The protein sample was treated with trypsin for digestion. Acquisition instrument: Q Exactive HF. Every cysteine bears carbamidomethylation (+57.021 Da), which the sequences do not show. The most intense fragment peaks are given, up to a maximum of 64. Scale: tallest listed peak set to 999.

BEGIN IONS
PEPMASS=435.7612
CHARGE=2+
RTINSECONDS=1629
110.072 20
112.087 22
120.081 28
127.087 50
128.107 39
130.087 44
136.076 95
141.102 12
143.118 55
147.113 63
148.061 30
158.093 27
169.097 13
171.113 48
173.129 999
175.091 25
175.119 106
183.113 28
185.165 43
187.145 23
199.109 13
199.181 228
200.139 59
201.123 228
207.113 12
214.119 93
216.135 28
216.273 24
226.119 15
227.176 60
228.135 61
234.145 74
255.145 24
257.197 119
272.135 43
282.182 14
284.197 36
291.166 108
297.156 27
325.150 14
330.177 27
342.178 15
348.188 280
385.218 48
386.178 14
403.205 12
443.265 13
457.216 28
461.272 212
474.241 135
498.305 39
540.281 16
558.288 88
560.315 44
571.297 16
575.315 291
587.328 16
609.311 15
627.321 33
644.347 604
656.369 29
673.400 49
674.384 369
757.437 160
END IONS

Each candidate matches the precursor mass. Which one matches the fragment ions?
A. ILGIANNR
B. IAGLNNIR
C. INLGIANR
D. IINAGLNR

A fits best.

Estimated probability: 0.99
Fragment matches: immonium R-NH3 112.09 | y1-NH3 158.09 | y1 175.12 | a2 199.18 | b2 227.18 | y2-NH3 272.14 | b3 284.20 | y3-NH3 386.18 | y3 403.21 | y4-NH3 457.22 | y4 474.24 | y5 587.33 | y6-NH3 627.32 | y6 644.35 | y7 757.44